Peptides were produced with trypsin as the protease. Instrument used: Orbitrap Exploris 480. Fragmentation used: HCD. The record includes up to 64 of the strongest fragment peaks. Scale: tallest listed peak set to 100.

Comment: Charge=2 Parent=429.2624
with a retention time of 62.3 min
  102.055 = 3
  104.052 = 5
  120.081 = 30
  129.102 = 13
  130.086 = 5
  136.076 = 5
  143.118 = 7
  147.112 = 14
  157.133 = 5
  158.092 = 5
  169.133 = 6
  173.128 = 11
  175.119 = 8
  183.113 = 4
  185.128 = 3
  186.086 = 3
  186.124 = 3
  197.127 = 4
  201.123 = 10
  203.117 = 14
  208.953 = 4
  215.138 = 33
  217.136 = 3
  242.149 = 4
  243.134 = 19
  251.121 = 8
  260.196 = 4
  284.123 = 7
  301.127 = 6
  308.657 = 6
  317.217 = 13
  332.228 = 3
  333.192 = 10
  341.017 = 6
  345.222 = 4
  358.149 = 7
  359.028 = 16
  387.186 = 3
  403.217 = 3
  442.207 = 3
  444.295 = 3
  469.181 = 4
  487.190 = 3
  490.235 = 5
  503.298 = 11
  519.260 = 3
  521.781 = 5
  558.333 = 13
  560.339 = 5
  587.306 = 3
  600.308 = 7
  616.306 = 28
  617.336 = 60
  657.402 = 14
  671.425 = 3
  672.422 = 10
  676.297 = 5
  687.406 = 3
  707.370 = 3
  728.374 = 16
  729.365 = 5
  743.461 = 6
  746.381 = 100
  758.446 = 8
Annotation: 175.119 [y1] | 345.222 [y3] | 444.295 [y4] | 558.333 [y5] | 657.402 [y6] | 758.446 [y7] | 201.123 [b2] | 158.092 [y1-NH3] | 183.113 [b2-H2O] | 173.128 [a2]
Plausible peptides:
  VTVNVLGR | 90%
Modifications: none
Elemental formula: C37H68N12O11
Precursor error: -3.3 ppm
Cleavages seen: 6 of 7
Precursor neutral mass: 856.510 Da
Likely interfering peptide: IENWGLK (2+), giving 147.112 [y1] | 243.134 [b2] | 260.196 [y2] | 317.217 [y3] | 503.298 [y4] | 617.336 [y5] | 746.381 [y6]